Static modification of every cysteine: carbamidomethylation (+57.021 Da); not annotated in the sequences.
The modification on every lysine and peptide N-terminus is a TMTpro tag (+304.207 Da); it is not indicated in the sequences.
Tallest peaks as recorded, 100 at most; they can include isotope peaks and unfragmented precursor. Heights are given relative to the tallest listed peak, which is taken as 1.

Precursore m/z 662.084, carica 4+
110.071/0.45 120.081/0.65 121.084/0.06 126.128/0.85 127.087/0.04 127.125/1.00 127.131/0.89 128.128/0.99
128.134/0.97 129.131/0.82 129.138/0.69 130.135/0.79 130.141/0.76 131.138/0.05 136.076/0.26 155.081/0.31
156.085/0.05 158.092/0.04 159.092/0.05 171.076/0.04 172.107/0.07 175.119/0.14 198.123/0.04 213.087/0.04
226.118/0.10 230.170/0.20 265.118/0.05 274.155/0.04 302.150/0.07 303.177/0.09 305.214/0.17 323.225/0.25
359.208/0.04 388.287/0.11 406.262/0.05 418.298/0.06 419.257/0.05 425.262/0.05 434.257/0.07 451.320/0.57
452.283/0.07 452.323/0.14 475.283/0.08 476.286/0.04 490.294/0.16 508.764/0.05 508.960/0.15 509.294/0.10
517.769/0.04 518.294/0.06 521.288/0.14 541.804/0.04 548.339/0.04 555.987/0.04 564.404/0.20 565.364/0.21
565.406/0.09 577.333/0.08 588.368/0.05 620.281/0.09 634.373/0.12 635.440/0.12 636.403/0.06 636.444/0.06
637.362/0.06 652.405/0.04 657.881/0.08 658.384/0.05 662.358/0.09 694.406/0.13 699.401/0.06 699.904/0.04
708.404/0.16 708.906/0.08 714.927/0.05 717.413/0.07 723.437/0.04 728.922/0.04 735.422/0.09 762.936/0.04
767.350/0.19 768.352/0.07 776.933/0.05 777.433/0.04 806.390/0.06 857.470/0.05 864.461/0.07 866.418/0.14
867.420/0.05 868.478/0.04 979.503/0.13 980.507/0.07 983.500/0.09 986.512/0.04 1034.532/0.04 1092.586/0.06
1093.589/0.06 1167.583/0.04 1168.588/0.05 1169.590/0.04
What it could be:
#1 ESLTETSFESMIEYENK	firm
Modified residues: only the fixed ones | Matched intensity: 65% | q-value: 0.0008 | Protein match: Reticulon-4 (RTN4, Q9NQC3) | Species: Homo sapiens | Neutral mass: 2644.307 Da
Matched peaks:
120.081 → immonium F
121.084 → immonium F isotope
126.128 → reporter
127.125 → reporter
127.131 → reporter
128.128 → reporter
128.134 → reporter
129.131 → reporter
129.138 → reporter
130.135 → reporter
130.141 → reporter
131.138 → reporter
136.076 → immonium Y
305.214 → intact tag
406.262 → a1
434.257 → b1
451.320 → y1
452.323 → y1 isotope
521.288 → b2
548.339 → y2-NH3
565.364 → y2
634.373 → b3
694.406 → y3
717.413 → b4-H2O
735.422 → b4
857.470 → y4
864.461 → b5
986.512 → y5
1034.532 → b7-H2O

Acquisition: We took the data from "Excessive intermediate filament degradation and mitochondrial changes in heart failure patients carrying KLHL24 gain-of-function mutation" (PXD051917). In terms of species, the sample is from Homo sapiens. Protein digestion was performed with trypsin. Spectra from Orbitrap Exploris 480, fragmentation method HCD.